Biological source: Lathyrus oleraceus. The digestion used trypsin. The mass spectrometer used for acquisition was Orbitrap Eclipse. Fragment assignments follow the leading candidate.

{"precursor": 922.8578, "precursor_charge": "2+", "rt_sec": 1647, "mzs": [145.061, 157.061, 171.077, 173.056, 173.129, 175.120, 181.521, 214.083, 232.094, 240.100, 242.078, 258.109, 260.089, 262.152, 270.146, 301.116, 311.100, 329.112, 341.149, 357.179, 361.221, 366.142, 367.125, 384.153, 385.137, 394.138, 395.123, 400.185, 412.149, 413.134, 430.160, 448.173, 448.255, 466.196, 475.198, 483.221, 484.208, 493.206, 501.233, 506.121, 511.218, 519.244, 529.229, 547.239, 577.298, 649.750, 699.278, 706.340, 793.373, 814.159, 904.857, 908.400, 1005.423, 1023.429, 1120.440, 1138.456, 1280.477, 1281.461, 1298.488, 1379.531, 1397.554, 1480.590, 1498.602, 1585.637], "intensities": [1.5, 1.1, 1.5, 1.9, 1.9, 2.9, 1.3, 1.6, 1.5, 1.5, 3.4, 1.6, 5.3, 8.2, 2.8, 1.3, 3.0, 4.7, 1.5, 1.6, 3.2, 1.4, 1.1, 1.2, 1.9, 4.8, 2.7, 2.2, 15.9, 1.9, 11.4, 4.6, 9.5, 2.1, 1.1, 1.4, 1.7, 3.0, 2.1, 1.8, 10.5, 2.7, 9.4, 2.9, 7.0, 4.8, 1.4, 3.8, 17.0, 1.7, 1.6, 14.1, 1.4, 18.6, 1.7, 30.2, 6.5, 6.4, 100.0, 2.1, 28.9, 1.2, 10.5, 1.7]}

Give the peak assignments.
a2 145.061
b2 173.056
y1 175.120
a3 232.094
b3-H2O 242.078
b3 260.089
y2 262.152
b4-H2O 329.112
y3 361.221
b5-H2O 430.160
b5 448.173
y4 448.255
internal C(+57.02)DDD 506.121
a6 519.244
b6-H2O 529.229
b6 547.239
y5 577.298
y11²⁺ 649.750
y12²⁺ 699.278
y6 706.340
y7 793.373
y8 908.400
y9-H2O 1005.423
y9 1023.429
y10-H2O 1120.440
y10 1138.456
y11-H2O 1280.477
y11-NH3 1281.461
y11 1298.488
y12 1397.554
y13-H2O 1480.590
y13 1498.602
y14 1585.637

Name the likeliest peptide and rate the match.
* N(+0.98)GSSTVC(+57.02)DDDSEESVSR (confidence 98%)

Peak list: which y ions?
y1, y2, y3, y4, y5, y6, y7, y8, y9, y10, y11, y12, y13 and y14.

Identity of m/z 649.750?
That's y11²⁺ at m/z 649.750, in other words the last 11 residues (CDDDSEESVSR), charge 2+.

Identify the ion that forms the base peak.
The ion y11 gives the peak at m/z 1298.488; it corresponds to the last 11 residues (CDDDSEESVSR), charge 1+.

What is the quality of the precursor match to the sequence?
m/z calculated: 922.8580. Resulting error: -0.2 ppm.